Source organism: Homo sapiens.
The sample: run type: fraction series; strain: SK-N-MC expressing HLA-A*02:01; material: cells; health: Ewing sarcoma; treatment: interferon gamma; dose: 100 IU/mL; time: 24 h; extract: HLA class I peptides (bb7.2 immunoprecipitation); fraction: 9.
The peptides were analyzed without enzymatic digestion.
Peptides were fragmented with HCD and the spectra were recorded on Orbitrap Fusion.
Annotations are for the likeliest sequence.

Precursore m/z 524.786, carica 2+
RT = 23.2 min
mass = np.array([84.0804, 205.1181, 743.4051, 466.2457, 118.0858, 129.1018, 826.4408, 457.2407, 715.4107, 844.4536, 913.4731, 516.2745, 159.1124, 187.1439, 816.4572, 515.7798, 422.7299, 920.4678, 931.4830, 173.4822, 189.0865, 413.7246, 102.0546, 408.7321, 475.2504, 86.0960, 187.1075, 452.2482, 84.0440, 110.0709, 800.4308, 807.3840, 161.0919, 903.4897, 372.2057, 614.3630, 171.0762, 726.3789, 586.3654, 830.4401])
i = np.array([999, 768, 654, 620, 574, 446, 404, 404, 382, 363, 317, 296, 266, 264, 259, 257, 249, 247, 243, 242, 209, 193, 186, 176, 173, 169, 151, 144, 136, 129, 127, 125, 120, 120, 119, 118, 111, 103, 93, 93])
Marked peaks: 118.09 y1 +V, 205.12 y2 +S, 807.38 y7, 920.47 y8 +L, 614.36 b5, 743.41 b6 +E, 372.21 b6++, 844.45 b7 +T, 422.73 b7++, 931.48 b8 +S, 466.25 b8++, 187.11 y2-H2O, 726.38 b6-NH3, 826.44 b7-H2O, 413.72 b7-H2O++, 913.47 b8-H2O, 457.24 b8-H2O++, 586.37 a5, 715.41 a6, 816.46 a7, 903.49 a8, 515.78 prec-H2O++, 516.27 prec-NH3++, 161.09 internal TS-CO, 171.08 internal TS-H2O, 189.09 internal TS, 84.04 immonium E-H2O, 84.08 immonium K-NH3, 86.10 immonium L/I, 102.05 immonium E
Possible peptides:
- KLRESETSV (prob. 99%)
Formula: C43H77N13O17
Matched intensity: 81%
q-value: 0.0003
Protein match: Ubiquitin carboxyl-terminal hydrolase 25 (USP25, Q9UHP3)
Protein positions: 721-729
Taxon: Homo sapiens
Neutral mass: 1047.557 Da
Order taken from the database: R3-S5